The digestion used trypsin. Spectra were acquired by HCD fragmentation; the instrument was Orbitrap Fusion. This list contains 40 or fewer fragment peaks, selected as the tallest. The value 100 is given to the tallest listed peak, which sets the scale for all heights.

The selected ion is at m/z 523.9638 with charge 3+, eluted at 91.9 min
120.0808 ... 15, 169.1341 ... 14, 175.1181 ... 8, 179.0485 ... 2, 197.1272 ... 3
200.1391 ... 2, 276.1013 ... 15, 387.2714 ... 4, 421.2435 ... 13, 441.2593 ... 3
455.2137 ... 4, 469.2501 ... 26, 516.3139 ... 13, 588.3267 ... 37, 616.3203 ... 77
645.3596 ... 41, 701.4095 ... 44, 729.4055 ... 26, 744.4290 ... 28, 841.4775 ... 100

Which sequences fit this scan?
RGPSAFIPVEEVLR
Conf.: 99%

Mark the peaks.
175.1181  y1+ +R
387.2714  y3+ +VL
516.3139  y4+ +E
645.3596  y5+ +E
744.4290  y6+ +V
841.4775  y7+ +P
421.2435  y7++
469.2501  b5+
616.3203  b6+ +F
729.4055  b7+ +I
441.2593  a5+
588.3267  a6+
701.4095  a7+
169.1341  int PV-CO
197.1272  int PV
455.2137  int PVEE
120.0808  imm. F

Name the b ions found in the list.
b5, b6 and b7.

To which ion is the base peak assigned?
m/z 841.4775 is identified as y7+, representing the last 7 residues (PVEEVLR), charge 1+.

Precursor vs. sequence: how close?
Referenced to the computed m/z of 523.9631, the error is +1.3 ppm.

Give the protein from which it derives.
Sestrin-2 (SESN2, P58004), residues 42 to 55.